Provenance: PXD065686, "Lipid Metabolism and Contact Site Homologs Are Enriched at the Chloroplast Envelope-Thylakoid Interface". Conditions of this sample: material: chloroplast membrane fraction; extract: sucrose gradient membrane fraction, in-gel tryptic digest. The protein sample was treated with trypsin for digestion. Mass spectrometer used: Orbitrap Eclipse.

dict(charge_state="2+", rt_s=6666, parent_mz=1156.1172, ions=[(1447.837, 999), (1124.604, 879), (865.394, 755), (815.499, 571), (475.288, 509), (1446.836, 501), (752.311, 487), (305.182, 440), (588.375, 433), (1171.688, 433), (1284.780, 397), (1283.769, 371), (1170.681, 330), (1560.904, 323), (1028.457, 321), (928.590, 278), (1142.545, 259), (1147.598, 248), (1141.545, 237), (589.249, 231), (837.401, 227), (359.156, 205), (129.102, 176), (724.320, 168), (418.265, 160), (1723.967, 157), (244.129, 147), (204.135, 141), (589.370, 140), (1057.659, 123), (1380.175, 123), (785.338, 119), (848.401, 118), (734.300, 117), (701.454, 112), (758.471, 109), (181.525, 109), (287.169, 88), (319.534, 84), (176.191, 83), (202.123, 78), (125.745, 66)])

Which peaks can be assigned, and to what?
204.135 (y2 +GK) | 305.182 (y3 +T) | 418.265 (y4 +L) | 475.288 (y5 +G) | 588.375 (y6 +L) | 701.454 (y7 +I) | 758.471 (y8 +G) | 815.499 (y9 +G) | 928.590 (y10 +L) | 1170.681 (y12 +NQ) | 1283.769 (y13 +L) | 1446.836 (y14 +Y) | 244.129 (b2 +KD) | 359.156 (b3 +D) | 589.249 (b5 +TE) | 752.311 (b6 +Y) | 865.394 (b7 +I) | 1028.457 (b8 +Y) | 1141.545 (b9 +L) | 129.102 (y1-18) | 287.169 (y3-18) | 734.300 (b6-18) | 724.320 (a6) | 837.401 (a7) | 1147.598 (prec-17^2) | 1142.545 (b9 isotope) | 1171.688 (y12 isotope) | 1284.780 (y13 isotope)

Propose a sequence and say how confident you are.
KDDTEYIYLNQLGGILGLTGK (0.99)